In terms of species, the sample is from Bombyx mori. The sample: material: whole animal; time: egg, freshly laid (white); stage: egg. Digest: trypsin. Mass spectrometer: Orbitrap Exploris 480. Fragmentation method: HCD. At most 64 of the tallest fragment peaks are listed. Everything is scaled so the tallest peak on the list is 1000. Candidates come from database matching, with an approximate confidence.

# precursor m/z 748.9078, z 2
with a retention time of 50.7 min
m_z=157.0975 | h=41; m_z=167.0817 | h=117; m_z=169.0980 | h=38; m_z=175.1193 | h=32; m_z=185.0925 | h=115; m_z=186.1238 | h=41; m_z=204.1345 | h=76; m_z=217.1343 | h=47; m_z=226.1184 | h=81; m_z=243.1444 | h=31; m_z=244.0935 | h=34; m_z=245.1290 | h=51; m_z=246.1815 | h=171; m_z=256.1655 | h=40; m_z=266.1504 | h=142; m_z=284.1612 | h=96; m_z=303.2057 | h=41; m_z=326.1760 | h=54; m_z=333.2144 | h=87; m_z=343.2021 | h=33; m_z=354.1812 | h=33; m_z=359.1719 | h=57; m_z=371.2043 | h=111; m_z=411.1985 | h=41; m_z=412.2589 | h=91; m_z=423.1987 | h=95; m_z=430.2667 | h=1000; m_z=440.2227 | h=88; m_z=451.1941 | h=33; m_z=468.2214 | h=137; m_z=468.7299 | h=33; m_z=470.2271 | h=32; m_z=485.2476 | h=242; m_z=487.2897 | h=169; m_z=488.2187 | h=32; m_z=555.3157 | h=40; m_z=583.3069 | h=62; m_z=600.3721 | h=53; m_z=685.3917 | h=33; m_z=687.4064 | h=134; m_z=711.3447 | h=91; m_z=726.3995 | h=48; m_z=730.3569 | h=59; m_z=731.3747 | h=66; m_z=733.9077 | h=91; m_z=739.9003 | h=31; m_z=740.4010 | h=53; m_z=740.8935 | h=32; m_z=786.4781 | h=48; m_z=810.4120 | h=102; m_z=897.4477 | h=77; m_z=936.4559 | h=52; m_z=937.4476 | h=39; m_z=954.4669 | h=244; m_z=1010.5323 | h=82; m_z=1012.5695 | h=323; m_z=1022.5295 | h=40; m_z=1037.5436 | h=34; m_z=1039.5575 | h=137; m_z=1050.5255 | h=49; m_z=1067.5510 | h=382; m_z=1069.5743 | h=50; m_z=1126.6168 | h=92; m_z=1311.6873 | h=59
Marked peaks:
| m/z | ion |
|---|---|
| 246.1815 | y2 |
| 333.2144 | y3 |
| 430.2667 | y4 |
| 600.3721 | y6 |
| 687.4064 | y7 |
| 786.4781 | y8 |
| 1012.5695 | y10 |
| 1126.6168 | y11 |
| 1311.6873 | y13 |
| 243.1444 | b2 |
| 371.2043 | b3 |
| 485.2476 | b4 |
| 711.3447 | b6 |
| 810.4120 | b7 |
| 897.4477 | b8 |
| 954.4669 | b9 |
| 1067.5510 | b10 |
| 412.2589 | y4-H2O |
| 226.1184 | b2-NH3 |
| 354.1812 | b3-NH3 |
| 468.2214 | b4-NH3 |
| 440.2227 | b8-H2O++ |
| 936.4559 | b9-H2O |
| 937.4476 | b9-NH3 |
| 468.7299 | b9-H2O++ |
| 1050.5255 | b10-NH3 |
| 1039.5575 | a10 |
| 739.9003 | parent-H2O++ |
| 740.4010 | parent-NH3++ |
| 157.0975 | PS-CO internal |
| 167.0817 | PS-H2O internal |
| 185.0925 | PS internal |
| 266.1504 | PSV-H2O internal |
| 284.1612 | PSV internal |
| 470.2271 | PEVSG internal |
| 583.3069 | PEVSGI internal |
Proposed peptide: K(cam)GQNPEVSGIPSVK
Certainty: fair
Also possible: (cam)-KGQNPEVSGIPSVK, speculative
Neutral mass: 1495.801 Da